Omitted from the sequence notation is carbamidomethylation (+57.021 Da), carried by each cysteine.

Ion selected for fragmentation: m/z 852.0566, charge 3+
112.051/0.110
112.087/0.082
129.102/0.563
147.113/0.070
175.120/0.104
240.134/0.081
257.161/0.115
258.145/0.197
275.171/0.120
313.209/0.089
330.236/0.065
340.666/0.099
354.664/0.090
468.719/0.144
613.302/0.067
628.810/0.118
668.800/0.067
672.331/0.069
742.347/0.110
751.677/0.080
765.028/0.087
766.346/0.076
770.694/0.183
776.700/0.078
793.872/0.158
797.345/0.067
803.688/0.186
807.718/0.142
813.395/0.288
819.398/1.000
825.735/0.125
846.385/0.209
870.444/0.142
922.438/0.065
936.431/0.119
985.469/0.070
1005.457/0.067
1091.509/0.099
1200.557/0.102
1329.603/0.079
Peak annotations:
147.113 → y1
275.171 → y2
613.302 → y5
742.347 → y6
870.444 → y7
985.469 → y8
1200.557 → y10
1329.603 → y11
766.346 → y13++
313.209 → b2
354.664 → b5++
936.431 → b7
468.719 → b7++
129.102 → y1-H2O
257.161 → y2-H2O
258.145 → y2-NH3
1005.457 → b8-H2O
628.810 → b11-H3PO4++
668.800 → b11-H2O++
672.331 → b12-H3PO4++
793.872 → b14-H3PO4++
922.438 → b16-H3PO4++
1091.509 → b19-H3PO4++
819.398 → precursor-H3PO4+++
846.385 → precursor-NH3+++
112.087 → immonium R-NH3
First choice: RRS(ph)EVVESTTESQDKENSHQK
Confidence: secure
Other contenders: none
Modifications: phosphorylation on S3
Chemical formula: C98H165N34O44P
Explained intensity: 71%
Cleavages seen: 12 of 20
Protein: Telomere-associated protein RIF1 (RIF1, Q5UIP0)
Protein positions: 1420-1440
Taxon: Homo sapiens
Residues whose order the peaks leave open: S3-V5, V6-E7, S12-Q13, N17-H19

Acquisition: The sample under study is from Homo sapiens. The sample: material: cultured cells (cell line). MS used: Q Exactive HF.